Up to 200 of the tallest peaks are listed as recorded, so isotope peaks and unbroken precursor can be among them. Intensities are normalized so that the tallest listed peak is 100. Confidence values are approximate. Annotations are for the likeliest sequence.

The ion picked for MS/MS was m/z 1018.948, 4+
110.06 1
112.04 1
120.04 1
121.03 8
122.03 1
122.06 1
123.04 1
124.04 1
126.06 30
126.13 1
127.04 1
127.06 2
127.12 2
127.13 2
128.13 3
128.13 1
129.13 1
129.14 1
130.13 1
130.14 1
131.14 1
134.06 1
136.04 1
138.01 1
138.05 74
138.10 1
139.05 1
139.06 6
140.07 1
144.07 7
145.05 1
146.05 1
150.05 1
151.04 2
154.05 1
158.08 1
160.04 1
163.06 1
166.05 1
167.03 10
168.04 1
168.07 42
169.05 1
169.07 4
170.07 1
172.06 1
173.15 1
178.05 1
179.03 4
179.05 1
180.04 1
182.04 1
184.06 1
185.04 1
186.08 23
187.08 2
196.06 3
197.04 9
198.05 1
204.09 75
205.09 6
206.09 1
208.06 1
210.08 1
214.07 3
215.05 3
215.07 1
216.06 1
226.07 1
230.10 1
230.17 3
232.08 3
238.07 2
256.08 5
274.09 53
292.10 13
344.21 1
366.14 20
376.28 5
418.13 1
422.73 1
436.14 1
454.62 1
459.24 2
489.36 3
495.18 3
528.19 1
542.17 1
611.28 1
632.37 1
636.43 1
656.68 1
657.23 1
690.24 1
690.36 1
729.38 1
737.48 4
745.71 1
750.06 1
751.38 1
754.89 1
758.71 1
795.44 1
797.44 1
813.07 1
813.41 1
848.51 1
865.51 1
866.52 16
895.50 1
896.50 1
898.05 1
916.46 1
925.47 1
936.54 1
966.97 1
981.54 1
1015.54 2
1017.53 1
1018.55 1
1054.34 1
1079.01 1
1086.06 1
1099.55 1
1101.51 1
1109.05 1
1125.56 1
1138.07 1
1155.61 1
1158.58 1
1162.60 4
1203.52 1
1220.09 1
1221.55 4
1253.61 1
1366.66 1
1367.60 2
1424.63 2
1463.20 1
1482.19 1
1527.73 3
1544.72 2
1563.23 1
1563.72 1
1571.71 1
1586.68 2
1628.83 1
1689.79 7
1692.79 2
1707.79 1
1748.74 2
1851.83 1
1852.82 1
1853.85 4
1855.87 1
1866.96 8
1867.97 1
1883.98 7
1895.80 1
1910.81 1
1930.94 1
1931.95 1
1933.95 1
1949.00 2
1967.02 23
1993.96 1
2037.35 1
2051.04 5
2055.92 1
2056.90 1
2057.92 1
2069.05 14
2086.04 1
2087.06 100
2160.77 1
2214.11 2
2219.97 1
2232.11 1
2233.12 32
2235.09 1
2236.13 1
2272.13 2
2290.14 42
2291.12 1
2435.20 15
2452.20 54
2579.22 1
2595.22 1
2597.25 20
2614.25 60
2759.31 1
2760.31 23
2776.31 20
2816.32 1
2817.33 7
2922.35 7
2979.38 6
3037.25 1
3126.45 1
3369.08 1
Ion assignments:
- 126.13: reporter ion
- 127.12: reporter ion
- 127.13: reporter ion
- 128.13: reporter ion
- 128.13: reporter ion
- 129.13: reporter ion
- 129.14: reporter ion
- 130.13: reporter ion
- 130.14: reporter ion
- 131.14: reporter ion
- 138.05: HexNAc fragment
- 139.06: HexNAc fragment 13C
- 144.07: HexNAc fragment
- 168.07: HexNAc-2H2O
- 169.07: HexNAc-2H2O 13C
- 170.07: HexNAc-2H2O 13C2
- 186.08: HexNAc-H2O
- 187.08: HexNAc-H2O 13C
- 204.09: HexNAc
- 205.09: HexNAc 13C
- 206.09: HexNAc 13C2
- 230.17: cleaved tag
- 274.09: NeuAc-H2O
- 292.10: NeuAc
- 366.14: HexHexNAc
- 376.28: y1+
- 459.24: b2+
- 489.36: y2+
- 528.19: Hex2HexNAc
- 636.43: y3+
- 737.48: y4+
- 866.52: y5+
- 981.54: y6+
- 1883.98: Y0+
- 2087.06: Y1+
- 2233.12: Y1+Fuc+
- 2290.14: Y2+
- 2452.20: Y3+
- 2614.25: Y4+
- 2776.31: Y5+
Interpretation: (tmt)-NDRN(HexNAc4Hex4Fuc1NeuAc2)SSDETFLK(tmt) (confidence 0.90)
Modifications: a TMT 6/10/11-plex tag on the N-terminus, an N-glycan of composition HexNAc4Hex4Fuc1NeuAc2 on N4 and a TMT 6/10/11-plex tag on K12 | Molecular formula: C158[13C]8H268N26[15N]2O88 | Calculated monoisotopic mass: 4071.7566 Da | Matched intensity: 69% | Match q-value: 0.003 | Protein's organism: Homo sapiens | Measured neutral mass: 4071.763 Da | Order not fixed by the main ion series: N1-D2, R3-S6

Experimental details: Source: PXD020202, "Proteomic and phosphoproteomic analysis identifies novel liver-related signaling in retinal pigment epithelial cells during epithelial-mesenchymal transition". The biological source of the sample is Homo sapiens. Recorded for this sample: strain: hiPSC-derived retinal pigment epithelium (from IMR-90 fibroblast iPSCs); material: cells. Cleavage enzyme: trypsin. Mass spectrometer: Q Exactive. The software merged each recognised isotope cluster into one peak at charge 1.